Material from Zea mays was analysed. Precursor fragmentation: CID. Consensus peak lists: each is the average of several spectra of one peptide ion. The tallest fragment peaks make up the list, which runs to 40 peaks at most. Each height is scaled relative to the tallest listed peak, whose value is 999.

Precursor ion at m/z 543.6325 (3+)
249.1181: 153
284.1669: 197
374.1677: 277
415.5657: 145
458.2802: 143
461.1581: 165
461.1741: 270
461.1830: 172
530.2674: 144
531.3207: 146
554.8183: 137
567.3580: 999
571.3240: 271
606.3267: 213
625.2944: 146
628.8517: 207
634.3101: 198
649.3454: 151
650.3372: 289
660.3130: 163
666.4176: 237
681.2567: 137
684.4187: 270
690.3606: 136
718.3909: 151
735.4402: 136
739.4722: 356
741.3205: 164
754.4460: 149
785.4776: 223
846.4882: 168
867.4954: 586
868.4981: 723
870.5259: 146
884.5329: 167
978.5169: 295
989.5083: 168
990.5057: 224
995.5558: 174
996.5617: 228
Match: MIEFLQNSVGIIHK, 99%
Peak identities: y2 at 284.1669 | y5 at 567.3580 | y6 at 666.4176 | y8 at 867.4954 | y9 at 995.5558 | y10++ at 554.8183 | b3 at 374.1677 | b5 at 634.3101 | y7-H2O at 735.4402 | y9-NH3 at 978.5169 | a5 at 606.3267